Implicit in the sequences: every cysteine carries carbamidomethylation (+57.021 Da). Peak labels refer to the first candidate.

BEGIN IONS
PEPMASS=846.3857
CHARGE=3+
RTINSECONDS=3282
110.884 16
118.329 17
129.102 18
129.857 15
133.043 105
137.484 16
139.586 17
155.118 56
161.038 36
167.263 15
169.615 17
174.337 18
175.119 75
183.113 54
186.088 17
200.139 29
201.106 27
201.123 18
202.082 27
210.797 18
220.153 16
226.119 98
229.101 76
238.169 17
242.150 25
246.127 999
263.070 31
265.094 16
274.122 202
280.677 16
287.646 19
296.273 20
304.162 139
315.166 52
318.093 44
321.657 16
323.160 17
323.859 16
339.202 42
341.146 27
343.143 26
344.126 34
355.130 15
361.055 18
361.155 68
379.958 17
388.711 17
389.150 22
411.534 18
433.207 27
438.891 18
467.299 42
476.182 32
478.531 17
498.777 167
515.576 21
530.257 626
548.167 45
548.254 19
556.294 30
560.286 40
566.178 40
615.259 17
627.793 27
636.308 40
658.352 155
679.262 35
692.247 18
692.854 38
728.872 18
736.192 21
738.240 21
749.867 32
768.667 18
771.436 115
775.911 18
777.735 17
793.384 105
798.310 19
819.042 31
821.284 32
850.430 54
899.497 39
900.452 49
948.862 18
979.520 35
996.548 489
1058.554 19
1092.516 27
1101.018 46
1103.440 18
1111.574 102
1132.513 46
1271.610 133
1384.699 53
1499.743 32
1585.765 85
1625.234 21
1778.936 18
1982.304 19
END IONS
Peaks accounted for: y1 (175.119), y2 (304.162), y3 (433.207), y4 (530.257), y5 (658.352), y6 (771.436), y7 (899.497), y8 (996.548), y8²⁺ (498.777), y9 (1111.574), y9²⁺ (556.294), y10 (1271.610), y10²⁺ (636.308), y11 (1384.699), y11²⁺ (692.854), y12²⁺ (749.867), y13 (1585.765), y13²⁺ (793.384), y15²⁺ (900.452), y19²⁺ (1132.513), b2 (274.122), b3 (361.155), b4 (476.182), b6 (738.240), y8-NH3 (979.520), y10-NH3²⁺ (627.793), b3-H2O (343.143), b7-H2O (821.284), a1 (133.043), a2 (246.127), LS-H2O internal (183.113), LS internal (201.123), SN internal (202.082), PQ internal (226.119), QL internal (242.150), DM[+15.9949] internal (263.070), LSN internal (315.166), SDD internal (318.093), PQL internal (339.202), DPQ internal (341.146), LCD internal (389.150), PQLK internal (467.299)
Top hit: CLSDDM[+15.9949]TLSNLCDPQLKPEER 99%
Mass error: +4.3 ppm | Intensity explained: 77% | Source protein: Thrombospondin type-1 domain-containing protein 4 (THSD4, Q6ZMP0) | Location: 939-959 | Species: Homo sapiens | Residues the ladder does not order: C1-L2, D5-M6, T7-L8

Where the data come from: This one is from Homo sapiens. Sample conditions: clinical group: histologically normal; time: adult; material: pancreas; extract: basic reversed-phase peptide fractionation; method: basic reversed-phase fractionation, LTQ Orbitrap Elite; fraction: 02. Proteolysis was carried out with trypsin. The experiment used HCD for fragmentation.